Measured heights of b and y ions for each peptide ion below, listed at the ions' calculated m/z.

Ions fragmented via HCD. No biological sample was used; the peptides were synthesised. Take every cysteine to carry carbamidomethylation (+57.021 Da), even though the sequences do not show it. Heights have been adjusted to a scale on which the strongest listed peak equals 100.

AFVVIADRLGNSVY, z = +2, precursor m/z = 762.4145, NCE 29
182.08 13 y1+
219.11 84 b2+
281.15 10 y2+
318.18 100 b3+
368.18 1 y3+
417.25 48 b4+
521.81 1 b10++
530.33 12 b5+
539.25 1 y5+
578.83 3 b11++
601.37 5 b6+
622.34 12 b12++
652.33 1 y6+
808.43 9 y7+
872.50 15 b8+
923.46 23 y8+
985.58 16 b9+
994.50 63 y9+
1042.60 10 b10+
1107.58 62 y10+
1156.65 10 b11+
1206.65 38 y11+
1243.68 19 b12+
1305.72 8 y12+
1342.75 6 b13+

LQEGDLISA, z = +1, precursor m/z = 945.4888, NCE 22
242.15 4 b2+
543.24 10 b5+
656.33 50 b6+
704.35 11 y7+
769.41 100 b7+
856.44 26 b8+

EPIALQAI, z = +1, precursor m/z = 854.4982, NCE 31
132.10 16 y1+
203.14 5 y2+
227.10 11 b2+
331.20 24 y3+
340.19 24 b3+
411.22 100 b4+
444.28 5 y4+
515.32 5 y5+
524.31 57 b5+
652.37 35 b6+
723.40 30 b7+

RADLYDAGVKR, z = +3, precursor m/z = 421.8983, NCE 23
175.12 3 y1+
201.64 1 y3++
230.16 10 y4++
265.67 100 y5++
303.21 5 y2+
310.16 2 b5++
323.19 10 y6++
343.17 7 b3+
367.68 4 b6++
402.28 3 y3+
403.20 2 b7++
404.72 3 y7++
456.26 24 b4+
459.30 16 y4+
461.26 3 y8++
530.34 8 y5+
554.29 1 y10++
619.32 5 b5+
645.37 8 y6+
734.35 23 b6+
805.38 1 b7+
862.41 1 b8+

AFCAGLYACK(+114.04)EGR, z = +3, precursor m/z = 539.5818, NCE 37
175.12 21 y1+
219.11 14 b2+
232.14 30 y2+
361.18 22 y3+
379.14 8 b3+
382.18 6 y5++
499.23 4 y7++
603.32 32 y4+
763.35 66 y5+
834.39 100 y6+
997.45 77 y7+
1110.54 13 y8+
1167.56 35 y9+
1238.59 5 y10+

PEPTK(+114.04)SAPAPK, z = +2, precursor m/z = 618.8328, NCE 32
147.11 3 y1+
227.10 29 b2+
244.17 34 y2+
315.20 2 y3+
406.73 1 y7++
412.26 14 y4+
457.26 4 y8++
483.29 5 y5+
505.79 100 y9++
570.32 11 y6+
667.34 2 b5+
812.46 8 y7+
825.41 4 b7+
913.51 9 y8+
993.50 11 b9+
1010.56 69 y9+
1139.61 5 y10+

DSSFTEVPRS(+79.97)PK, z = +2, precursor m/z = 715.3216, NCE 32
147.11 11 y1+
203.07 13 b2+
244.17 49 y2+
290.10 18 b3+
411.16 5 y3+
437.17 7 b4+
538.21 10 b5+
570.78 11 y9++
664.32 100 y5+
667.26 10 b6+
763.39 32 y6+
766.33 7 b7+
892.43 18 y7+
993.48 43 y8+
1140.54 9 y9+
1186.48 4 b10+
1227.58 4 y10+

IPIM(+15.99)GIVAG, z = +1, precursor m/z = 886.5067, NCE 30
211.14 23 b2+
246.14 3 y3+
324.23 12 b3+
471.26 23 b4+
528.29 100 b5+
641.37 69 b6+
740.44 48 b7+
773.42 17 y8+
811.47 18 b8+

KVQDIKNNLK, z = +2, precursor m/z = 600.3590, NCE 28
147.11 34 y1+
228.17 24 b2+
356.23 20 b3+
471.26 45 b4+
486.78 43 y8++
527.31 15 b9++
536.31 90 y9++
584.34 32 b5+
616.38 41 y5+
729.46 44 y6+
844.49 54 y7+
972.55 100 y8+
1053.61 26 b9+
1071.62 63 y9+

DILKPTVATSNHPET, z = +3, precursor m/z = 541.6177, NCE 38
120.07 29 y1+
229.12 82 b2+
242.11 2 y4++
249.11 6 y2+
334.70 2 b6++
342.20 31 b3+
346.16 100 y3+
393.17 3 y7++
470.30 8 b4+
483.22 47 y4+
567.35 7 b5+
577.28 9 y11++
597.26 21 y5+
641.33 3 y12++
668.40 58 b6+
684.29 57 y6+
767.47 30 b7+
785.34 55 y7+
838.50 5 b8+
856.38 33 y8+
955.45 8 y9+
1056.50 6 y10+
1153.55 15 y11+